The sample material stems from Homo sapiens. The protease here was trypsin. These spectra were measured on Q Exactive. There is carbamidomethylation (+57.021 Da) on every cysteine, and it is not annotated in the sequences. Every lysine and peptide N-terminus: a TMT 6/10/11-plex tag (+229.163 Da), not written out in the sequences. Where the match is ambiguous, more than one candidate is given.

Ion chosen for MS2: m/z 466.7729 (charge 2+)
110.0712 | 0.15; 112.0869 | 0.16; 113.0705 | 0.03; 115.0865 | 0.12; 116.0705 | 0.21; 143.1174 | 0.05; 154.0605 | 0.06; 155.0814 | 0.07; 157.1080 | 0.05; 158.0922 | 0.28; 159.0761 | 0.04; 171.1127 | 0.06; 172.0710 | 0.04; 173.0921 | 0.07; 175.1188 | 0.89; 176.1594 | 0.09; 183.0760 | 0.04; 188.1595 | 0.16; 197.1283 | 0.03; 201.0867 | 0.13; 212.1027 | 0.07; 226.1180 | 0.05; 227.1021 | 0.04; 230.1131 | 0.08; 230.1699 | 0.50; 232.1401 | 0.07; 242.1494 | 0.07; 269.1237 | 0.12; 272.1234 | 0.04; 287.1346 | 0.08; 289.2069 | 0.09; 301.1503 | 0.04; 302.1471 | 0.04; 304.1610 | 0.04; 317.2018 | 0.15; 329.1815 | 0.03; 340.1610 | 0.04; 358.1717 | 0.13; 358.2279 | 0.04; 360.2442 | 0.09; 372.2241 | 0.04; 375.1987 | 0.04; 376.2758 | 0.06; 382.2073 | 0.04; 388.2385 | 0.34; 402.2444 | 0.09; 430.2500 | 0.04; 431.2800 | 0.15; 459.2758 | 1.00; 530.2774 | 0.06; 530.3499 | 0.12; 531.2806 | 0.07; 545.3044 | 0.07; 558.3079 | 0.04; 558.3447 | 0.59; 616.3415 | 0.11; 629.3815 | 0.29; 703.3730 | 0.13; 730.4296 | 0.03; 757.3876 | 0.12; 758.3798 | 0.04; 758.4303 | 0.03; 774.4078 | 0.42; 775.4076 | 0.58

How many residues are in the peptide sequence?
7 amino acid residues.

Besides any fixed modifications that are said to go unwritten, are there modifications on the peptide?
None to report.

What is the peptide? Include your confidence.
SAAVAER [99%]

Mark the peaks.
175.12 [y1], 304.16 [y2], 375.20 [y3], 545.30 [y5], 616.34 [y6], 317.20 [b1], 388.24 [b2], 459.28 [b3], 558.34 [b4], 629.38 [b5], 758.43 [b6], 157.11 [y1-H2O], 158.09 [y1-NH3], 287.13 [y2-NH3], 358.17 [y3-NH3], 289.21 [a1], 360.24 [a2], 431.28 [a3], 530.35 [a4], 730.43 [a6], 143.12 [AV-CO internal], 171.11 [AV internal], 173.09 [AE-CO internal], 183.08 [AE-H2O internal], 201.09 [AE internal], 242.15 [AAV internal], 112.09 [imm. R-NH3], 230.17 [whole tag]

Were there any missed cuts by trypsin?
The peptide contains none.

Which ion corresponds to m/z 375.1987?
m/z 375.1987: y3, the last 3 residues (AER), charge 1+.